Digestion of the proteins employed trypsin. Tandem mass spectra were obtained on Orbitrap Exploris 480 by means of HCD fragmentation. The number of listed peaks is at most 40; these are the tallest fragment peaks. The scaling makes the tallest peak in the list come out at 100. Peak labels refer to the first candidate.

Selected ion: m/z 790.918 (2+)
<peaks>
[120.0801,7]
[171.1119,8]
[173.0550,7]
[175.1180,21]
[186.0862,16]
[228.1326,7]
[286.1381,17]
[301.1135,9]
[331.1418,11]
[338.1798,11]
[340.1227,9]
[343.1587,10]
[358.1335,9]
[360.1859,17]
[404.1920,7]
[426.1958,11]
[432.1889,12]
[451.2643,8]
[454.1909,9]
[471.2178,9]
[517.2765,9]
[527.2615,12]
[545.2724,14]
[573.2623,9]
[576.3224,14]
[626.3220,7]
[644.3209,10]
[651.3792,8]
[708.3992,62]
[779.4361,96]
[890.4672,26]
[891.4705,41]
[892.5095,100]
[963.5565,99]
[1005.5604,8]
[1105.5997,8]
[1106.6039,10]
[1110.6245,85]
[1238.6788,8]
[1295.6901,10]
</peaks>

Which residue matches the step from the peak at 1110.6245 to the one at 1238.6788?
The step is 128.0543; glutamine (Q) has residue mass 128.0586 and matches it.

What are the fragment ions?
175.12 y1 +R, 338.18 y2 +Y, 451.26 y3 +I, 651.38 y5 +SI, 708.40 y6 +G, 779.44 y7 +A, 963.56 y9 +AL, 1110.62 y10 +F, 1238.68 y11 +Q, 171.11 b2 +LG, 286.14 b3 +D, 343.16 b4 +G, 471.22 b5 +Q, 454.19 b5-17, 173.06 int(GD), 186.09 int(GQ), 301.11 int(DGQ), 358.13 int(GDGQ), 404.19 int(GQFA), 120.08 F immonium

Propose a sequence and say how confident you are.
LGDGQFALAGSIIYR
Match probability: 99%